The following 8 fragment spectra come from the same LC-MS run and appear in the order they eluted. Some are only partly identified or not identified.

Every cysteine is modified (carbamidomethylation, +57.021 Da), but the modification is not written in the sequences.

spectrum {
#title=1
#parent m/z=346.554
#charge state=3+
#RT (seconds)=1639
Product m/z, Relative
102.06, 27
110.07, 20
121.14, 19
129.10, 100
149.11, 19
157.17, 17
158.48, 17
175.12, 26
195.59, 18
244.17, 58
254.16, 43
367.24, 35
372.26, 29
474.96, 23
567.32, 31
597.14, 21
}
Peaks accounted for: 129.10 y1-H2O, 244.17 y2, 254.16 b2, 367.24 b3, 372.26 y3, 102.06 immonium E, 175.12 b3-H2O^2
Putative peptide: RPLAEVKPK
ID confidence: 99%
Matched intensity: 63%

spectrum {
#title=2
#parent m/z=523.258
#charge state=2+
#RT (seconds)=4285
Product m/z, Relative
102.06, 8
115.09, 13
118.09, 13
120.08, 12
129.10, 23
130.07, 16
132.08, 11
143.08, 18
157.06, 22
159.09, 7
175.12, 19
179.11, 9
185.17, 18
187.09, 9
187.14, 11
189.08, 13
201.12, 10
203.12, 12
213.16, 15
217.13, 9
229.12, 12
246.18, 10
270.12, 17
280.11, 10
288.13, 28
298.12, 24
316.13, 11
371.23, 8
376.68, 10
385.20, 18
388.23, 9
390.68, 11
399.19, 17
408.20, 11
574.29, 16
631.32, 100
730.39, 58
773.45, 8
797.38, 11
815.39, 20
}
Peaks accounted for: 631.32 y6, 730.39 y7, 288.13 a2, 298.12 b2-H2O, 175.12 y1, 574.29 y5, 316.13 b2, 388.23 y3, 102.06 a1, 159.09 immonium W
Putative peptide: EWVGGENVR
ID confidence: 99%
Matched intensity: 41%

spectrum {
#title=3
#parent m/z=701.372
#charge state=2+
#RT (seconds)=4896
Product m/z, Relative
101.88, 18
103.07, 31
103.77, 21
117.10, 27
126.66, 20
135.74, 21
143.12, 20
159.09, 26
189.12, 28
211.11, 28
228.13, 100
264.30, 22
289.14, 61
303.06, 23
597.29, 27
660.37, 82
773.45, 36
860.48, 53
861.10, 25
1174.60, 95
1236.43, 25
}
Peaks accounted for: 228.13 b2, 1174.60 y11, 660.37 y6, 860.48 y8, 773.45 y7, 211.11 b2-NH3
Putative peptide: VQANESLPVTTSR
ID confidence: 90%
Matched intensity: 50%

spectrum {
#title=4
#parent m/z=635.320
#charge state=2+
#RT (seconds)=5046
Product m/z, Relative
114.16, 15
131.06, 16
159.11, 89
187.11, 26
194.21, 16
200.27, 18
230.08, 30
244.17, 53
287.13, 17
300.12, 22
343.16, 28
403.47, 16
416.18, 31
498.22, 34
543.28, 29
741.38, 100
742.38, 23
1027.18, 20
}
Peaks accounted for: 741.38 y7, 159.11 a2, 244.17 y2, 498.22 int. PTPSD, 416.18 b4, 230.08 int. ND, 543.28 y5, 343.16 int. NDL, 187.11 b2, 300.12 int. PSD
Putative peptide: SVNDLPTPSDPK
ID confidence: 90%
Matched intensity: 76%

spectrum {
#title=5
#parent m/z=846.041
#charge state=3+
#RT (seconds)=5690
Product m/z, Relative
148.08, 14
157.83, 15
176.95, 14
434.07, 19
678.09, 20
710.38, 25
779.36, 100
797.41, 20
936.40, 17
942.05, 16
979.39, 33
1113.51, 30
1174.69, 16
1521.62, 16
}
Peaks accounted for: 779.36 y17^2, 979.39 b11, 1113.51 y13, 710.38 y8, 797.41 y9
Putative peptide: MYQGGAGGEGAPPSYGGSDSPPSGAGPK
ID confidence: 60%

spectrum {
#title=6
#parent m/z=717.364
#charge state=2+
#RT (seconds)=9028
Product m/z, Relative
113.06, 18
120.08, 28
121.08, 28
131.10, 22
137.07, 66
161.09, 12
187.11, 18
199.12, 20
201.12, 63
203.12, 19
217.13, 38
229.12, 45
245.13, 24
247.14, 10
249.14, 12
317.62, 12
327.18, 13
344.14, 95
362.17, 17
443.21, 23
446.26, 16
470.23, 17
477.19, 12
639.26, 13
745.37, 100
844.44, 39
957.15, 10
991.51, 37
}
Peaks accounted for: 745.37 y7, 344.14 b3, 201.12 a2, 229.12 b2, 844.44 y8, 991.51 y9, 120.08 immonium F, 443.21 b4, 470.23 int. PSDAV, 446.26 y4, 247.14 int. VF
Putative peptide: DLDVFVPSDAVEK
ID confidence: 99%
Matched intensity: 57%

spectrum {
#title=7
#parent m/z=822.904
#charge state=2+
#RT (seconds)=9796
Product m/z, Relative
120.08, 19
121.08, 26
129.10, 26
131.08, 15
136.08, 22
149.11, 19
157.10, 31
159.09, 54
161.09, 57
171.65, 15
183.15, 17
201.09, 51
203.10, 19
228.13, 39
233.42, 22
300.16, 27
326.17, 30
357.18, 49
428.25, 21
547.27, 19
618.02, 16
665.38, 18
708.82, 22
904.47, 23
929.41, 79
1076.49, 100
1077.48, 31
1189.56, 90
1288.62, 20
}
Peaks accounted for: 1076.49 y9, 1189.56 y10, 929.41 y8, 201.09 int. AE, 357.18 b4, 228.13 b3, 157.10 b2, 300.16 int. VAE, 129.10 a2, 136.08 immonium Y, 1288.62 y11, 120.08 immonium F
Putative peptide: GVAEVLFGNYEFSGR
ID confidence: 90%
Matched intensity: 57%

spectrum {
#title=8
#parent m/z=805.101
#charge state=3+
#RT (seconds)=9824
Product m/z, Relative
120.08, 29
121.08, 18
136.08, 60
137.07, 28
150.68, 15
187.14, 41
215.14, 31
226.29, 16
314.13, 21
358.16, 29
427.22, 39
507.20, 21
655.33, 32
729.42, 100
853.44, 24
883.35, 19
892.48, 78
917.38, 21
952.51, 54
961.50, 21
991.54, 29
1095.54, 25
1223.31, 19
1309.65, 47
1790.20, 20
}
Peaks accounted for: 729.42 y7, 892.48 y8, 136.08 immonium Y, 952.51 b9, 1309.65 b12, 187.14 a2, 427.22 b8^2, 655.33 b12^2, 215.14 b2, 991.54 y9, 358.16 int. LED, 853.44 b8, 314.13 int. PSE
Putative peptide: TLTTVHEAVLEDLVYPSEIVGK
ID confidence: 90%
Matched intensity: 70%

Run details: The sample material stems from Physcomitrium patens. The sample: material: protonema; treatment: low light; mixed genotypes: wild type background (plastid roGFP2 sensor line) and gr1 knockout. The sample was digested using trypsin. MS/MS on Q Exactive, fragmentation by HCD.